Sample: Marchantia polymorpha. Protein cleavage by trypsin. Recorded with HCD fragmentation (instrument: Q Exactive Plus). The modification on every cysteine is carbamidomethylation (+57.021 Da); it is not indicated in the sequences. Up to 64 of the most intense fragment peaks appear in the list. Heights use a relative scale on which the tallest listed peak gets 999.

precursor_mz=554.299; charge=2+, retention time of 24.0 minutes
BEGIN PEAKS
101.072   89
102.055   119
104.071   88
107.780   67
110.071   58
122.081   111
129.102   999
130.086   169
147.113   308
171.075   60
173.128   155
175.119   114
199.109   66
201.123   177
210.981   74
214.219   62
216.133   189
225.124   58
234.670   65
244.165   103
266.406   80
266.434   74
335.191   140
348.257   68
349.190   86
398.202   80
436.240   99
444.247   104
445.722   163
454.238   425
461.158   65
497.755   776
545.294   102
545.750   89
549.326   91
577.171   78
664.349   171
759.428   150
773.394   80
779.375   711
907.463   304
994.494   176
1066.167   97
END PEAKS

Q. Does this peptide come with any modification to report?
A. None to report.

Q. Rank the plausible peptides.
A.
1. LSKDDITSTK (0.99)

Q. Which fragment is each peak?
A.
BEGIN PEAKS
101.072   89 unassigned
102.055   119 unassigned
104.071   88 unassigned
107.780   67 unassigned
110.071   58 unassigned
122.081   111 unassigned
129.102   999 y(1)-H2O
130.086   169 y(1)-NH3
147.113   308 y(1)
171.075   60 unassigned
173.128   155 a(2)
175.119   114 unassigned
199.109   66 unassigned
201.123   177 b(2)
210.981   74 unassigned
214.219   62 unassigned
216.133   189 internal SK
225.124   58 unassigned
234.670   65 unassigned
244.165   103 unassigned
266.406   80 unassigned
266.434   74 unassigned
335.191   140 y(3)
348.257   68 unassigned
349.190   86 unassigned
398.202   80 unassigned
436.240   99 y(4)
444.247   104 b(4)
445.722   163 y(8)-NH3++
454.238   425 y(8)++
461.158   65 unassigned
497.755   776 y(9)++
545.294   102 p-H2O++
545.750   89 unassigned
549.326   91 y(5)
577.171   78 unassigned
664.349   171 y(6)
759.428   150 unassigned
773.394   80 b(7)
779.375   711 y(7)
907.463   304 y(8)
994.494   176 y(9)
1066.167   97 unassigned
END PEAKS

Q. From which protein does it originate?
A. 1-acylglycerol-3-phosphate O-acyltransferase (Mp_3g11880, A0AAF6AZV0), residues 405 to 414.

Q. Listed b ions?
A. b2, b4 and b7.

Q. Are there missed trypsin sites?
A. 1: after K3.